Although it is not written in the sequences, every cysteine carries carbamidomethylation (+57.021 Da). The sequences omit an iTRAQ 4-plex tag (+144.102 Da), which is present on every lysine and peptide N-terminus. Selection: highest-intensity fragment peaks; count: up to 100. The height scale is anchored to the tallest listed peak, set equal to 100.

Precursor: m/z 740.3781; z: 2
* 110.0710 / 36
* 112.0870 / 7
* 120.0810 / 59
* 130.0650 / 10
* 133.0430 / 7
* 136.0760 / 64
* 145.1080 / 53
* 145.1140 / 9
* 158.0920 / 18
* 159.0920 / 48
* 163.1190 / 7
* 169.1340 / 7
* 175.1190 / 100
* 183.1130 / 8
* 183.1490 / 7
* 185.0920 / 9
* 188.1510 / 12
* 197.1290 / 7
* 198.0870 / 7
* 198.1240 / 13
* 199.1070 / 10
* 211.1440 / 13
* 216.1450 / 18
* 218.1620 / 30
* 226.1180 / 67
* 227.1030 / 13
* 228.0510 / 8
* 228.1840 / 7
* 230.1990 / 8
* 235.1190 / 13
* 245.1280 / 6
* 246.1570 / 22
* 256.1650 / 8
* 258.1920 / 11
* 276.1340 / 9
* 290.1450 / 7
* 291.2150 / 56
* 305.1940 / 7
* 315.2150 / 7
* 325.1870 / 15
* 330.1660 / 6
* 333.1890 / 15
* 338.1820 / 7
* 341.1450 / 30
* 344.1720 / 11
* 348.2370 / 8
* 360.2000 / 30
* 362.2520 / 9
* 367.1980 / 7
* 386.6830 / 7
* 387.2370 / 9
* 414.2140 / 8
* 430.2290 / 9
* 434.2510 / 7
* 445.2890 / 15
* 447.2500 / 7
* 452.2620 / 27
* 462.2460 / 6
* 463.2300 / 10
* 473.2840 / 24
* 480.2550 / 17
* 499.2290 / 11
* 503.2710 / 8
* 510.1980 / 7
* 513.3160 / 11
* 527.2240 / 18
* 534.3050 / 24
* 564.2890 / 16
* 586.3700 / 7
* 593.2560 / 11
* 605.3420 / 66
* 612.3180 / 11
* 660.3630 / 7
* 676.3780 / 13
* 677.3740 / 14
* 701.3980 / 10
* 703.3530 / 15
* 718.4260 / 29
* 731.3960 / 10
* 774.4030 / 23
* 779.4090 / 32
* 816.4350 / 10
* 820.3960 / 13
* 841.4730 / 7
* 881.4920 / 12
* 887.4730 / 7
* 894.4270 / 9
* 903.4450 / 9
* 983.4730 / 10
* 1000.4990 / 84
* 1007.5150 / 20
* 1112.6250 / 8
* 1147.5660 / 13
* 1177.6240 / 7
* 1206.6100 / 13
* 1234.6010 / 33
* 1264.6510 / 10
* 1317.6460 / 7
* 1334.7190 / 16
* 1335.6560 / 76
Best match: TSFPENWLWR, 99%
PTMs: only the fixed ones
Molecular formula: C68[13C]3H98N17[15N]O17
Precursor mass error: -0.8 ppm
Matched intensity: 37%
Bonds covered: 7 of 9
Order not shown by the fragments: W7-W9
Explained peaks:
y1 175.1190
y4 660.3630
y5 774.4030
y6 903.4450
y7 1000.4990
y8 1147.5660
y9 1234.6010
b1 246.1570
b2 333.1890
b3 480.2550
b6 820.3960
y1-NH3 158.0920
y2-NH3 344.1720
y7-NH3 983.4730
b3-H2O 462.2460
a1 218.1620
a2 305.1940
a3 452.2620
int PEN 341.1450
int NWL 414.2140
int PENW 527.2240
imm R-NH3 112.0870
imm F 120.0810
imm W 159.0920
cleaved tag 145.1080

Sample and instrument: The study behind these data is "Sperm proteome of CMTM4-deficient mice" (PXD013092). Sample organism: Mus musculus. The sample: material: sperm; itraq mix: Cmtm4 knockout and wild type. The digest was prepared with trypsin. These spectra were measured on Q Exactive.